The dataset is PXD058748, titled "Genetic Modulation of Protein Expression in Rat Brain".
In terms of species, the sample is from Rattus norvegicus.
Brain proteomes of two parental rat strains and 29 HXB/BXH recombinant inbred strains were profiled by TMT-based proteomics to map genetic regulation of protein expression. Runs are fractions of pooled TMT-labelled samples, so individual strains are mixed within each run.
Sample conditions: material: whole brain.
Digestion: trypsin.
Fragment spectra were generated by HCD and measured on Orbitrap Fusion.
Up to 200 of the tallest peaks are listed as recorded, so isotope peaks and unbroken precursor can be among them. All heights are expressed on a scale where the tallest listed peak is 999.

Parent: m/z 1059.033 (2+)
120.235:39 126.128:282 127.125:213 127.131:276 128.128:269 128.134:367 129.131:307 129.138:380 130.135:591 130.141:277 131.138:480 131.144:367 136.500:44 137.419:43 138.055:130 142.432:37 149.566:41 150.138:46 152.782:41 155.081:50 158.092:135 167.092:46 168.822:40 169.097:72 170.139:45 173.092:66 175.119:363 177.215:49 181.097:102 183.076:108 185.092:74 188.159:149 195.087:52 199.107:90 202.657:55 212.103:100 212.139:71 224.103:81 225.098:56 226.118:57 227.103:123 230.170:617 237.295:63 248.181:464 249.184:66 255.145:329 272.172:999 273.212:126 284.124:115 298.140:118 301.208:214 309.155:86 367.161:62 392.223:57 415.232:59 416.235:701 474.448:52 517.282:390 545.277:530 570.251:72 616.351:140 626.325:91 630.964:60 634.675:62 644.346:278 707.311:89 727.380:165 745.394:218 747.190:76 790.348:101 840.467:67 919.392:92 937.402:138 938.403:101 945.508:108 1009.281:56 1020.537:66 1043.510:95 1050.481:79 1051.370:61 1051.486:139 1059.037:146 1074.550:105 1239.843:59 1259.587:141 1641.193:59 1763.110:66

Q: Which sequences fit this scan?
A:
#1 [TMT6plex]-ADEVTLSEAGSTTGPAEPR (near certain, 99%)

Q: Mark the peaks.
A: 126.128 = reporter ion, 127.125 = reporter ion, 127.131 = reporter ion, 128.128 = reporter ion, 128.134 = reporter ion, 129.131 = reporter ion, 129.138 = reporter ion, 130.135 = reporter ion, 130.141 = reporter ion, 131.138 = reporter ion, 131.144 = reporter ion, 155.081 = GP internal, 158.092 = y1-NH3, 169.097 = PA internal, 175.119 = y1, 199.107 = EP-CO internal, 226.118 = GPA internal, 227.103 = EP internal, 230.170 = tag ion, 255.145 = y2-NH3, 272.172 = y2, 273.212 = a1, 298.140 = PAE internal, 301.208 = b1, 416.235 = b2, 517.282 = a3, 545.277 = b3, 616.351 = a4, 626.325 = y6, 644.346 = b4, 727.380 = y7, 745.394 = b5, 840.467 = b6-H2O, 945.508 = b7, 1043.510 = y11, 1059.037 = prec++, 1074.550 = b8, 1259.587 = y13

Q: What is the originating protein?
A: Paralemmin-1 (Palm, Q920Q0), residues 238 to 256.

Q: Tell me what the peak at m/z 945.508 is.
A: That peak, m/z 945.508, is b7: the first 7 residues (ADEVTLS), charge 1+.